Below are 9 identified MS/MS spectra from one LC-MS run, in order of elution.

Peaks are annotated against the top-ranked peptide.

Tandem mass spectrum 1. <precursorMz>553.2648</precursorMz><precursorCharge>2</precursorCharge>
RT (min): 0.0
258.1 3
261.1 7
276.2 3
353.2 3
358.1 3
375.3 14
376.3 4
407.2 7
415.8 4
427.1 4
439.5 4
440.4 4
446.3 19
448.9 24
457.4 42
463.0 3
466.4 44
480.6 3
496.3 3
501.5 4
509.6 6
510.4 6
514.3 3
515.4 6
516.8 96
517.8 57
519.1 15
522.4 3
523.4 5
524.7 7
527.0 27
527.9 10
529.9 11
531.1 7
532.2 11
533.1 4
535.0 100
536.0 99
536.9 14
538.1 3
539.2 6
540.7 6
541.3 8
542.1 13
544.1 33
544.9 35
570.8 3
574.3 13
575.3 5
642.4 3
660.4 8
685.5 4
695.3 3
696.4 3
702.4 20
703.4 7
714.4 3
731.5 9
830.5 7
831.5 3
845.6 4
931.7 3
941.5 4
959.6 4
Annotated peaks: 261.1 -> y2 | 375.3 -> y3 | 446.3 -> y4 | 574.3 -> y5 | 702.4 -> y6 | 830.5 -> y7 | 415.8 -> y7^2 | 466.4 -> y8^2 | 276.2 -> b3 | 532.2 -> b5 | 660.4 -> b6 | 731.5 -> b7 | 845.6 -> b8 | 959.6 -> b9 | 685.5 -> y6-17 | 457.4 -> y8-18^2 | 258.1 -> b3-18 | 514.3 -> b5-18 | 642.4 -> b6-18 | 714.4 -> b7-17 | 941.5 -> b9-18 | 544.1 -> precursor-18^2 | 533.1 -> b5 13C | 575.3 -> y5 13C | 831.5 -> y7 13C
Candidate: SSTQQQANNK, 99%
Share of listed intensity explained: 30%

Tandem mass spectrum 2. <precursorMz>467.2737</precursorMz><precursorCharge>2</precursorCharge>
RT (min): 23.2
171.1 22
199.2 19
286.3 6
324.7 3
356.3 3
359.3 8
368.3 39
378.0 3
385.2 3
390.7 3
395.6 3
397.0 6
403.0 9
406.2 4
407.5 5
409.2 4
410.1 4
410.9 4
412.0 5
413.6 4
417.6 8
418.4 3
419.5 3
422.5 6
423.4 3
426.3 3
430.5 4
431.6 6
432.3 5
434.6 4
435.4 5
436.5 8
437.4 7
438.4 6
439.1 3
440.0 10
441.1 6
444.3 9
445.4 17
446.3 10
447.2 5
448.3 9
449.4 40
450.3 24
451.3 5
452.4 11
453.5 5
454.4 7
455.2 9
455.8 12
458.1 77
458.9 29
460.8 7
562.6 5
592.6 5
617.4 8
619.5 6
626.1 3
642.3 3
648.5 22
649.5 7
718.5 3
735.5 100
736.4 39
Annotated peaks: 648.5 -> y5 | 735.5 -> y6 | 368.3 -> y6^2 | 417.6 -> y7^2 | 199.2 -> b2 | 286.3 -> b3 | 718.5 -> y6-17 | 171.1 -> a2 | 458.1 -> precursor-18^2 | 649.5 -> y5 13C | 736.4 -> y6 13C
Candidate: VVSPEFKK, 90%
Share of listed intensity explained: 47%

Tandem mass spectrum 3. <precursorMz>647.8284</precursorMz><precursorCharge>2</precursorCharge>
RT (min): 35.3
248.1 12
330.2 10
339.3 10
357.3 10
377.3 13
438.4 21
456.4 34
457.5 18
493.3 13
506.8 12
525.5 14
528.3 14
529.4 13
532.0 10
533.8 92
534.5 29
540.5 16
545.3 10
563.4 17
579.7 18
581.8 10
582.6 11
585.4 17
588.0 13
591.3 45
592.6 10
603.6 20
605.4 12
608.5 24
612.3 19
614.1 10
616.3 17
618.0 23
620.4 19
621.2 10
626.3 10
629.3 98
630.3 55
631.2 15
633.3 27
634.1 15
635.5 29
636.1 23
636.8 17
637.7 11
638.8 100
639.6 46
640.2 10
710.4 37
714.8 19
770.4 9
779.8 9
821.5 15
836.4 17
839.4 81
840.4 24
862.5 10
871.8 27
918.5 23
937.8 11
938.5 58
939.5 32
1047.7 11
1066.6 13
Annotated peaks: 248.1 -> y2 | 377.3 -> y3 | 563.4 -> y5 | 710.4 -> y6 | 839.4 -> y7 | 938.5 -> y8 | 1066.6 -> y9 | 533.8 -> y9^2 | 591.3 -> y10^2 | 357.3 -> b3 | 456.4 -> b4 | 585.4 -> b5 | 918.5 -> b8 | 545.3 -> y5-18 | 339.3 -> b3-18 | 438.4 -> b4-18 | 638.8 -> precursor-18^2 | 840.4 -> y7 13C | 939.5 -> y8 13C
Candidate: IDKVEFADETK, 99%
Share of listed intensity explained: 43%

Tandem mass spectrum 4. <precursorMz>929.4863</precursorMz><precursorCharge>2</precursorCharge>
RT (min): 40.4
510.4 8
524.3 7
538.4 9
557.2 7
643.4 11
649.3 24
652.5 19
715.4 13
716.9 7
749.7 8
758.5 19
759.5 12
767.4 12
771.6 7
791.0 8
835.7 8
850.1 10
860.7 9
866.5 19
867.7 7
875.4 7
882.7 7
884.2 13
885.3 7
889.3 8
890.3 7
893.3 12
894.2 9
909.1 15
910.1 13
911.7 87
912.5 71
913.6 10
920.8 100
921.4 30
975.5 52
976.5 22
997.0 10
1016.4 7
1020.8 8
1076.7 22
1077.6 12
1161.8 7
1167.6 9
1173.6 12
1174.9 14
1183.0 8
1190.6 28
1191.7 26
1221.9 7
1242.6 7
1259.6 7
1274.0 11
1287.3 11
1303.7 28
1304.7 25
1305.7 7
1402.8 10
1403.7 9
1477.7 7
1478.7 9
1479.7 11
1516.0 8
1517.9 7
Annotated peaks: 649.3 -> y6 | 975.5 -> y9 | 1076.7 -> y10 | 1190.6 -> y11 | 1303.7 -> y12 | 652.5 -> y12^2 | 1402.8 -> y13 | 758.5 -> y14^2 | 1173.6 -> y11-17 | 538.4 -> b5-17 | 866.5 -> b8-17 | 1477.7 -> b14-18 | 920.8 -> precursor-18^2 | 921.4 -> precursor-17^2 | 867.7 -> b8-17 13C | 976.5 -> y9 13C | 1077.6 -> y10 13C | 1304.7 -> y12 13C | 1403.7 -> y13 13C
Candidate: QVDIVINTPTKGNDSTR, 90%
Share of listed intensity explained: 45%

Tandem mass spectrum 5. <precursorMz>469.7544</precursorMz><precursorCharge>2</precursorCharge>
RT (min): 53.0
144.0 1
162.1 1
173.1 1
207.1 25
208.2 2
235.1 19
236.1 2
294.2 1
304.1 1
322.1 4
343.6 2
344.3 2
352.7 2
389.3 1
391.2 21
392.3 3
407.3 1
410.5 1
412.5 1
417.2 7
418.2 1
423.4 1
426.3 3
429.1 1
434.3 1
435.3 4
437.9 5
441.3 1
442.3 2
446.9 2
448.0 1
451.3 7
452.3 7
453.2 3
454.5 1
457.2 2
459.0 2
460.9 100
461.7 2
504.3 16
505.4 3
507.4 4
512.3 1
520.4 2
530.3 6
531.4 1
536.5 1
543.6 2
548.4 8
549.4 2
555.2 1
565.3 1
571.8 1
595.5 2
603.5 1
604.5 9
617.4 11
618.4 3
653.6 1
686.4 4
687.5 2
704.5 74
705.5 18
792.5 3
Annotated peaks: 391.2 -> y3 | 504.3 -> y4 | 617.4 -> y5 | 704.5 -> y6 | 352.7 -> y6^2 | 426.3 -> y7^2 | 235.1 -> b2 | 322.1 -> b3 | 435.3 -> b4 | 548.4 -> b5 | 792.5 -> b7 | 686.4 -> y6-18 | 417.2 -> b4-18 | 530.3 -> b5-18 | 207.1 -> a2 | 460.9 -> precursor-18^2 | 392.3 -> y3 13C | 418.2 -> b4-18 13C | 505.4 -> y4 13C | 531.4 -> b5-18 13C | 549.4 -> b5 13C | 618.4 -> y5 13C | 687.5 -> y6-18 13C | 705.5 -> y6 13C
Candidate: SFSLLPM[+15.9949]K, 99%
Share of listed intensity explained: 81%

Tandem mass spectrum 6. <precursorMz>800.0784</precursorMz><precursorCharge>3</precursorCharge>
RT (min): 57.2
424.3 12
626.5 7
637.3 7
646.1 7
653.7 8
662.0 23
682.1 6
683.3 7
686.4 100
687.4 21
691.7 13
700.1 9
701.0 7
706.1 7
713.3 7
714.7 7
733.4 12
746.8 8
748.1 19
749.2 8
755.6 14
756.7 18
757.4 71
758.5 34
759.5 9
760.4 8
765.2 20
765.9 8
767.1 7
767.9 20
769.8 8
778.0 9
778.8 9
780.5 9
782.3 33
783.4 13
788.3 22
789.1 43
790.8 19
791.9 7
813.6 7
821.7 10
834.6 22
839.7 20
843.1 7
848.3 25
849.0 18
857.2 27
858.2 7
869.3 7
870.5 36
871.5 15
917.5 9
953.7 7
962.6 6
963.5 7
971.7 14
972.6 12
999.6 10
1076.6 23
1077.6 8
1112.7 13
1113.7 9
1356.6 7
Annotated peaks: 686.4 -> y6 | 870.5 -> y8 | 971.7 -> y9 | 714.7 -> b13^2 | 765.2 -> b14^2 | 857.2 -> b16^2 | 748.1 -> y14-18^2 | 757.4 -> y7 or b7 | 821.7 -> y15^2 or b15^2 | 999.6 -> b9 or y18^2 | 1112.7 -> b10 or b21^2 | 687.4 -> y6 13C | 871.5 -> y8 13C
Candidate: SKQGIENEILSNNTLAPEDAVR, 90%
Share of listed intensity explained: 36%

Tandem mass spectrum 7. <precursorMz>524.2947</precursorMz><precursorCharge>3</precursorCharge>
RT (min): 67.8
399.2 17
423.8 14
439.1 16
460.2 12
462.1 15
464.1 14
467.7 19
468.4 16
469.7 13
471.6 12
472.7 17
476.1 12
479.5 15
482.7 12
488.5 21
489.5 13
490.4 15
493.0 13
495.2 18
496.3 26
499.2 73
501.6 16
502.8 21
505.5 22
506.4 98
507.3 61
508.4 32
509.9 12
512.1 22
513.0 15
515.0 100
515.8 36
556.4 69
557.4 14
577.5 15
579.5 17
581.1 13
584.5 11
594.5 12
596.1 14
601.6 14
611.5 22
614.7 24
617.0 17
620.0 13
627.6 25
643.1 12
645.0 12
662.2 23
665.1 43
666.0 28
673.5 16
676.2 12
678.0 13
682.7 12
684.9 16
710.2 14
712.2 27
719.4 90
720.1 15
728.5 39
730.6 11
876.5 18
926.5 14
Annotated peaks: 499.2 -> y5 | 556.4 -> y6 | 627.6 -> y7 | 728.5 -> y8 | 557.4 -> y6 13C
Candidate: SDIIVDSITAGPLAAK, 90%
Share of listed intensity explained: 15%

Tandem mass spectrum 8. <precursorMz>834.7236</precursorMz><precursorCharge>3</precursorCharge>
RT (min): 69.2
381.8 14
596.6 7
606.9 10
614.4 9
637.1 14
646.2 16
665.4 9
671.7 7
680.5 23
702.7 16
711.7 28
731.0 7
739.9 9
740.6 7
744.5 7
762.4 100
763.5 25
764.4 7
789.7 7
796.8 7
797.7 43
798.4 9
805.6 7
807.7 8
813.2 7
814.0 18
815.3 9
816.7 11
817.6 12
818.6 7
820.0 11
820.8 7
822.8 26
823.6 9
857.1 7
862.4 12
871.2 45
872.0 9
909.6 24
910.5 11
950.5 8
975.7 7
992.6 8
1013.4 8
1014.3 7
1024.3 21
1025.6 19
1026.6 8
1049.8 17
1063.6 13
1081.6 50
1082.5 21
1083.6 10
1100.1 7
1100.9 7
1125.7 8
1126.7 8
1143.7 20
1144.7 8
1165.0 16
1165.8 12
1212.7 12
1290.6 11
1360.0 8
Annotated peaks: 665.4 -> y5 | 762.4 -> y6 | 381.8 -> y6^2 | 909.6 -> y7 | 1024.3 -> y8 | 1081.6 -> y9 | 1212.7 -> y10 | 606.9 -> y10^2 | 680.5 -> y11^2 | 1143.7 -> b10 | 1290.6 -> b11 | 646.2 -> b11^2 | 711.7 -> b12^2 | 739.9 -> b13^2 | 797.7 -> b14^2 | 871.2 -> b15^2 | 1049.8 -> b18^2 | 1100.1 -> b19^2 | 1165.0 -> b20^2 | 744.5 -> y6-18 | 1063.6 -> y9-18 | 637.1 -> b11-18^2 | 731.0 -> b13-18^2 | 763.5 -> y6 13C | 910.5 -> y7 13C | 1082.5 -> y9 13C | 1144.7 -> b10 13C
Candidate: ETGEIKEQEVFMGDFPLM[+15.9949]TER, 99%
Share of listed intensity explained: 62%

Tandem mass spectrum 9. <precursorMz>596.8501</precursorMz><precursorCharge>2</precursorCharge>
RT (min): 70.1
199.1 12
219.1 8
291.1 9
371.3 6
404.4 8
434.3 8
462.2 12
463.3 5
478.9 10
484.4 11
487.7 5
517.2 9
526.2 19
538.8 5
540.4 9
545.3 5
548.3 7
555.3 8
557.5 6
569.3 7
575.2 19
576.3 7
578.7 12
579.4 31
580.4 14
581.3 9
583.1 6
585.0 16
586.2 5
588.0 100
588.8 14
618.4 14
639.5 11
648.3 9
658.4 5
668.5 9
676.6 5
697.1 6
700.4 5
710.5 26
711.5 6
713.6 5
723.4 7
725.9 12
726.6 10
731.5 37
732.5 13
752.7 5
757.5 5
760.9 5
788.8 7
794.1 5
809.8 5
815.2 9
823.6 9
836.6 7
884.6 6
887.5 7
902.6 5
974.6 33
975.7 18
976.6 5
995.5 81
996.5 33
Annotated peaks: 291.1 -> y3 | 404.4 -> y4 | 618.4 -> y6 | 731.5 -> y7 | 887.5 -> y9 | 974.6 -> y10 | 219.1 -> b2 | 462.2 -> b5 | 575.2 -> b6 | 902.6 -> b9 | 658.4 -> b7-18 | 884.6 -> b9-18 | 434.3 -> a5 | 648.3 -> a7 | 588.0 -> precursor-18^2 | 463.3 -> b5 13C | 576.3 -> b6 13C | 732.5 -> y7 13C | 975.7 -> y10 13C
Candidate: FASGVLTILSGK, 99%
Share of listed intensity explained: 39%

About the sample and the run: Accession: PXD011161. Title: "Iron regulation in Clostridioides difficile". Taxonomy: Clostridioides difficile 050-P50-2011. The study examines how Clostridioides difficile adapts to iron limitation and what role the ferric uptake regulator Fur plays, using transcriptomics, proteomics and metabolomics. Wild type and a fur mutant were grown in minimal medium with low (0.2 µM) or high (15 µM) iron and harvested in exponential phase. Recorded for this sample: material: cells (cytoplasmic proteome); genotype: wild type; treatment: low iron; dose: 0.2 µM iron; time: exponential growth phase; medium: Clostridium difficile minimal medium (CDMM). The protein sample was treated with trypsin for digestion. Tandem mass spectra were obtained on LTQ Orbitrap Elite by means of CID fragmentation. Low-resolution MS/MS; allow 0.5 m/z on fragment masses.